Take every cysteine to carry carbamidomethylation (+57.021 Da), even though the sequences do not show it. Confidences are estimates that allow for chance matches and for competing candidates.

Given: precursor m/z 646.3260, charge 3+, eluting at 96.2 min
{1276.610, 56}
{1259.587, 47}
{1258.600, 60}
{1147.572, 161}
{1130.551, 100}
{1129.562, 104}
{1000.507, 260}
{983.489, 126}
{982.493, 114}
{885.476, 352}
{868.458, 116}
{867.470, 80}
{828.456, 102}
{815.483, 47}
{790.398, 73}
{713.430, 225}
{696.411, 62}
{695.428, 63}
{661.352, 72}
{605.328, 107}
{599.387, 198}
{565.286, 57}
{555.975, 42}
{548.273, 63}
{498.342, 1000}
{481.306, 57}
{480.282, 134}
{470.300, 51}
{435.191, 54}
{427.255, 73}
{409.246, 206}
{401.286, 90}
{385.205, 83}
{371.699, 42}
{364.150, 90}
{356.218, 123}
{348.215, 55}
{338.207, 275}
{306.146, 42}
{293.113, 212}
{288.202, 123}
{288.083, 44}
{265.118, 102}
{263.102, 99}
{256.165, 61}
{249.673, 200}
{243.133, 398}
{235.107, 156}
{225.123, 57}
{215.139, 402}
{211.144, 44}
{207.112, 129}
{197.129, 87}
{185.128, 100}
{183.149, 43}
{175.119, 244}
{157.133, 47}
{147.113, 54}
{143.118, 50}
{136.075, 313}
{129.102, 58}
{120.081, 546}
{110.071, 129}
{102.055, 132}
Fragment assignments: a1 = 102.06 | immonium F = 120.08 | immonium Y = 136.08 | LA-CO internal = 157.13 | y1 = 175.12 | PI-CO internal = 183.15 | LA internal = 185.13 | AY-CO internal = 207.11 | PI internal = 211.14 | a2 = 215.14 | b2-H2O = 225.12 | AY internal = 235.11 | b2 = 243.13 | y4^2+ = 249.67 | LAA internal = 256.17 | FD internal = 263.10 | YE-CO internal = 265.12 | DGD internal = 288.08 | y2 = 288.20 | YE internal = 293.11 | AAY internal = 306.15 | b3-H2O = 338.21 | y6-H2O^2+ = 348.22 | b3 = 356.22 | AYE internal = 364.15 | y3 = 401.29 | b4-H2O = 409.25 | b4 = 427.26 | b5-H2O = 480.28 | y4 = 498.34 | y10-H2O^2+ = 565.29 | y5 = 599.39 | b6 = 661.35 | y6 = 713.43 | b7 = 790.40 | y7 = 828.46 | y8-H2O = 867.47 | y8-NH3 = 868.46 | y8 = 885.48 | y9-H2O = 982.49 | y9-H2O M+1 = 983.49 | y9 = 1000.51 | y10-H2O = 1129.56 | y10-NH3 = 1130.55 | y10 = 1147.57 | y11-H2O = 1258.60 | y11-NH3 = 1259.59 | y11 = 1276.61
Candidate peptides:
* ELLAAYEFDGDNTPIIR 99%
Mods: none
Chemical formula: C87H133N21O29
Theoretical neutral mass: 1935.9578 Da
Precursor error: -0.8 ppm
Share of listed intensity explained: 88%
Measured neutral mass: 1935.956 Da
Residues the ladder does not order: E1-L2, A5-Y6

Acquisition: Proteins were digested with trypsin. Data were collected with HCD fragmentation on Orbitrap Exploris 480.